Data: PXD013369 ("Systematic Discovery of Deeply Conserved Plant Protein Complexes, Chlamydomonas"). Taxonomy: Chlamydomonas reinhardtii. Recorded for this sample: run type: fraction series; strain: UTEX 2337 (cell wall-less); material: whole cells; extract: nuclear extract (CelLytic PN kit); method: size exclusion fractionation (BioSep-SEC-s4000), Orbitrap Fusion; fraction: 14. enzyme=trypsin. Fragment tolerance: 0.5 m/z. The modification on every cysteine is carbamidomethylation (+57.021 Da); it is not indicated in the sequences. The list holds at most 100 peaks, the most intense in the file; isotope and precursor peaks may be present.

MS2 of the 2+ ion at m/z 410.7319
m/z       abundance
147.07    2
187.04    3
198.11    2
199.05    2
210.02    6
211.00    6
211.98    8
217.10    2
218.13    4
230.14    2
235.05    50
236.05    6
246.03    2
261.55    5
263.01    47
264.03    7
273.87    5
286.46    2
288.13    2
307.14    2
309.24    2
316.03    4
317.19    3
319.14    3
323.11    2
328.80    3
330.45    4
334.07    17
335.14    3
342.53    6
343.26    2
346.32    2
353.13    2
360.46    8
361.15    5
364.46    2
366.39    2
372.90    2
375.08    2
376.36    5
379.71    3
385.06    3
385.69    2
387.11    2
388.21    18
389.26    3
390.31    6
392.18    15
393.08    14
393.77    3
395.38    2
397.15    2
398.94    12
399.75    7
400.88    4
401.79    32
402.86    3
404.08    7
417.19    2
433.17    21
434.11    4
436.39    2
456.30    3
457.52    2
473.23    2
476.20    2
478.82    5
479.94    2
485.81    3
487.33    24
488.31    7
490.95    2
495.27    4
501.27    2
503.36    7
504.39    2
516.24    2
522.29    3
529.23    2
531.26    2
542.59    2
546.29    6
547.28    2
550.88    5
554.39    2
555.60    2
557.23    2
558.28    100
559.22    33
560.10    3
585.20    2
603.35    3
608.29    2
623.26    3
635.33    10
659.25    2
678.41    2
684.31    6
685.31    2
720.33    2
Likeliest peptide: DFAVAVAK, very strong, 99%
Mods: none
Intensity explained: 55%
Labelled peaks: 558.28 y6; 235.05 a2; 263.01 b2; 559.22 y6+i; 401.79 precursor-H2O^2; 487.33 y5; 433.17 b4; 388.21 y4; 334.07 b3; 488.31 y5+i; 434.11 b4+i; 316.03 b3-H2O; 218.13 y2; 389.26 y4+i; 603.35 b6; 585.20 b6-H2O; 147.07 y1